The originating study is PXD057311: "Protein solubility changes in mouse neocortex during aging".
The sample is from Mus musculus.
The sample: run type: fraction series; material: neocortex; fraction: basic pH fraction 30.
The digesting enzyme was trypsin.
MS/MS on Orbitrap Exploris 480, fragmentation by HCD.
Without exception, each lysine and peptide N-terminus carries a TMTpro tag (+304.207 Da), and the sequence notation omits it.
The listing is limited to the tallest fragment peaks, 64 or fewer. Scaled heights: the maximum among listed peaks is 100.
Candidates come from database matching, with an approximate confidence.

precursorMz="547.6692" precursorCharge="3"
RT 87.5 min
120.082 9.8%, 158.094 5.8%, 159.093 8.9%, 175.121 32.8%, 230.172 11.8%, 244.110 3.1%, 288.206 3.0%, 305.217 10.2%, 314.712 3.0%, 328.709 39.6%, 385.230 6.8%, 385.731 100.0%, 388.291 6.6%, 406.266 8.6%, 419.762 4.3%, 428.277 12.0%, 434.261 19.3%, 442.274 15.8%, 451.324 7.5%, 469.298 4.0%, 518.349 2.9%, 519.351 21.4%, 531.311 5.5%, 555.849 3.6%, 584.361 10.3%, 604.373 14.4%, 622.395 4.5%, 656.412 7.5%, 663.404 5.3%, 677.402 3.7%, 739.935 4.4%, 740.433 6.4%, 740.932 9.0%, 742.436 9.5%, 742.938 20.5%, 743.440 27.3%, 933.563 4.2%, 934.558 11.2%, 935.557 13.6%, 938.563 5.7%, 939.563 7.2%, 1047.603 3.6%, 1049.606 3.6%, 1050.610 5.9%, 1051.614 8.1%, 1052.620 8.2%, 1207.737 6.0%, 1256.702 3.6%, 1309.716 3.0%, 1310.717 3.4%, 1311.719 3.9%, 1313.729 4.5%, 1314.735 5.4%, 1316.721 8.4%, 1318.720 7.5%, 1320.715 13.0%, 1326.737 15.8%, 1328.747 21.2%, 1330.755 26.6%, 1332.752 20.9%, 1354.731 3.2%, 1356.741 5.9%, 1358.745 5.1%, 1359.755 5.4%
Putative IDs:
  EPFKGWIR | 99%
Mods: only the fixed ones; Elemental formula: C66[13C]14H123N15[15N]4O17; Theoretical neutral mass: 1639.9695 Da; Error: +9.9 ppm; Matched intensity: 20%; Bonds covered: 6 of 7; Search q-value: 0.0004; Protein's organism: Mus musculus; Precursor neutral mass: 1639.986 Da; Order taken from the database: F3-K4
Explained peaks: 175.121 = y1; 288.206 = y2; 1207.737 = y7; 604.373 = y7(2+); 434.261 = b1; 531.311 = b2; 555.849 = b4(2+); 584.361 = b5(2+); 677.402 = b6(2+); 158.094 = y1-17; 406.266 = a1; 120.082 = imm(F); 159.093 = imm(W); 305.217 = tag ion